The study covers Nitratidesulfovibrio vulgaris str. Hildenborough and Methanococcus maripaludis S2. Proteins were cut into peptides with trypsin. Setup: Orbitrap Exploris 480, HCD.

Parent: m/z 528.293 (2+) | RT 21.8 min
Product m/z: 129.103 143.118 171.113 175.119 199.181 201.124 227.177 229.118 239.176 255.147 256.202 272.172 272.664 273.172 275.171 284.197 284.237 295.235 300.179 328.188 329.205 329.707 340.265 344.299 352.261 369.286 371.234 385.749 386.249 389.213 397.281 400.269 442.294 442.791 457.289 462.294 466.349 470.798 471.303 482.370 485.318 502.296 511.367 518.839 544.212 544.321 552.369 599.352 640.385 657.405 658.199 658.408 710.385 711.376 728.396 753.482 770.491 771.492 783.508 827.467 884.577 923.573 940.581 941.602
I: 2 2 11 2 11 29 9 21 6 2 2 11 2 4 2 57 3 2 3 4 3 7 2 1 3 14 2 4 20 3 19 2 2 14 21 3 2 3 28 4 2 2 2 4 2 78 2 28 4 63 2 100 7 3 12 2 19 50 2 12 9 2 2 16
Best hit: DLVEPLNGAK (99%)
Modified residues: none
Calculated monoisotopic mass: 1054.5659 Da
Share of listed intensity explained: 17%
Bond coverage: 6 of 9
Protein's organism: Methanococcus maripaludis
Ions assigned: {"129.103": "y1-H2O", "201.124": "a2", "229.118": "b2", "275.171": "y3", "300.179": "y6++", "328.188": "b3", "389.213": "y4", "502.296": "y5", "599.352": "y6", "710.385": "y7-H2O", "711.376": "y7-NH3", "728.396": "y7", "827.467": "y8"}
Likely interfering peptide: LGLLLSGKPR (2+, m/z 527.34): b2 171.113, y1 175.119, y2 272.172, b3 284.197, b4 397.281, y3 400.269, y4 457.289, y5 544.321, y6 657.405, y7 770.491